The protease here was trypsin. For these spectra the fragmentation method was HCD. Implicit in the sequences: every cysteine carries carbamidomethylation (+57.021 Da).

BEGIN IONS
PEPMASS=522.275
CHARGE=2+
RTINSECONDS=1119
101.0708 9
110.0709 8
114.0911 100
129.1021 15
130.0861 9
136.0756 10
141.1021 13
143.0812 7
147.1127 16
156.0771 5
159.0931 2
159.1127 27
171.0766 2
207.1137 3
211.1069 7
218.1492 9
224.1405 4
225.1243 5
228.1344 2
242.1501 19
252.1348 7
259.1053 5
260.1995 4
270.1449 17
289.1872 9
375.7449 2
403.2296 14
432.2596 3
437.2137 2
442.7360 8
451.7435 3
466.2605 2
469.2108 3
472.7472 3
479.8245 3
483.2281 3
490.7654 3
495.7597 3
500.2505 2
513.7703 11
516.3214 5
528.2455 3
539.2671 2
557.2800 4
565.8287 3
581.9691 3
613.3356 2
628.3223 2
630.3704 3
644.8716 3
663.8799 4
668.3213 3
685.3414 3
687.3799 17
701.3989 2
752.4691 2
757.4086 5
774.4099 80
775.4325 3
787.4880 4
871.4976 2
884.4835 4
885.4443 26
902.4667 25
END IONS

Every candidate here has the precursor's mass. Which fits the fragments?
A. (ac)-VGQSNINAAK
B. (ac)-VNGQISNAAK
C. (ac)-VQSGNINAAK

(ac)-VQSGNINAAK (C). The b and y ions that match come to 8 for A, 6 for B and 11 for C.

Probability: 99%
Peak annotations: a1 114.0911 | y8 774.4099 | y9-NH3 885.4443 | y9 902.4667 | a2 242.1501 | y7 687.3799 | b2 270.1449 | y1 147.1127 | y1-H2O 129.1021 | y4 403.2296 | p-NH3^2 513.7703 | y1-NH3 130.0861 | immonium Q 101.0708 | y3 289.1872 | y2 218.1492 | y9-H2O^2 442.7360 | b2-H2O 252.1348 | internal AA 143.0812 | internal SGN 259.1053 | y5 516.3214 | b5 528.2455 | y9^2 451.7435 | internal NI 228.1344 | y6-NH3 613.3356